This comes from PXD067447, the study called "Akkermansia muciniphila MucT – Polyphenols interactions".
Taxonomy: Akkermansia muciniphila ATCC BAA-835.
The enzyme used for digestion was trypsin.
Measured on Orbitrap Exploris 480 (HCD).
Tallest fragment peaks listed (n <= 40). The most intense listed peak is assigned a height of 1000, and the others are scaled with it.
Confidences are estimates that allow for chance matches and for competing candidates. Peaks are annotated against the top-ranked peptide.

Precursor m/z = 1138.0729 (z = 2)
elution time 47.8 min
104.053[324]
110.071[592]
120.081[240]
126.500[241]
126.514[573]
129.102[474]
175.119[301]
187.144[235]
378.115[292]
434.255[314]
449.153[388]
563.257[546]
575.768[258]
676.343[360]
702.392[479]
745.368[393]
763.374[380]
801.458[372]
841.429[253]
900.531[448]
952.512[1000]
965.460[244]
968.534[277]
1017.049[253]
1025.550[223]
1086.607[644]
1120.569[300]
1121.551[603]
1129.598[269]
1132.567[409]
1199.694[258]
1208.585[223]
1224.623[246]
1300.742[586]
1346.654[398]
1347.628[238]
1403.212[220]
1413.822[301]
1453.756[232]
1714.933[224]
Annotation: {"104.053": "immonium M", "129.102": "y1-H2O", "378.115": "b3", "449.153": "b4", "702.392": "y6", "801.458": "y7", "900.531": "y8", "1086.607": "y9", "1199.694": "y10", "1300.742": "y11", "1413.822": "y12"}
Ranked matches:
1) MDMAIDNALTLWVVGDQVRK [0.90]
Molecular formula: C99H163N27O30S2
Matched intensity: 31%
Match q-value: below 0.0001
Source protein: Aspartate-semialdehyde dehydrogenase (asd, B2URK5)
Location: 301-320
Precursor neutral mass: 2274.131 Da
Residues whose order the peaks leave open: M1-M3, I5-A8, G15-K20